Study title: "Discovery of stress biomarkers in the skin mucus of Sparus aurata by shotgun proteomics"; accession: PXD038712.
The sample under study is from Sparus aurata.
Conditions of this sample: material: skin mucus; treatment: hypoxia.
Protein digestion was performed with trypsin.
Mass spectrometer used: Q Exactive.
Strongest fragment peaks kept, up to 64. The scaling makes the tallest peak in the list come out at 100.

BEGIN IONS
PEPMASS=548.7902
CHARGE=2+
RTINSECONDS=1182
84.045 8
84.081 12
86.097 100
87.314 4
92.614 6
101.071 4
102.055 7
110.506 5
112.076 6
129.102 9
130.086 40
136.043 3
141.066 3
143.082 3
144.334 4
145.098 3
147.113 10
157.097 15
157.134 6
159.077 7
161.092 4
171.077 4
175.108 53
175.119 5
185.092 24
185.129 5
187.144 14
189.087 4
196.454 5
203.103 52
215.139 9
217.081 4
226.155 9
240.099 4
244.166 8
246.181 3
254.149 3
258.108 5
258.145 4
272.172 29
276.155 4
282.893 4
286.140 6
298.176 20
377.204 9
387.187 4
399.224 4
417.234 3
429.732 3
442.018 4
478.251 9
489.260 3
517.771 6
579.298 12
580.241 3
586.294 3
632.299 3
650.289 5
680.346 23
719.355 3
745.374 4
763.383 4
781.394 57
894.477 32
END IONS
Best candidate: TTITTTTTEK
How sure: near certain
Calculated monoisotopic mass: 1095.5659 Da
Intensity explained: 72%
Bond coverage: 8 of 9
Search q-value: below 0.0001
From protein: Epiplakin 1 (EPPK1, A0A671YTV5)
Organism: Sparus aurata
Fragment ions:
84.05 immonium E-18
84.08 immonium K-17
86.10 immonium L/I
102.06 immonium E
129.10 y(1)-18
130.09 y(1)-17
147.11 y(1)
175.11 a(2)
185.09 b(2)-18
187.14 internal-TI-28
203.10 b(2)
215.14 internal-TI
258.15 y(2)-18
276.16 y(2)
298.18 b(3)-18
377.20 y(3)
399.22 b(4)-18
417.23 b(4)
478.25 y(4)
489.26 y(9)-18^2
579.30 y(5)
680.35 y(6)
763.38 y(7)-18
781.39 y(7)
894.48 y(8)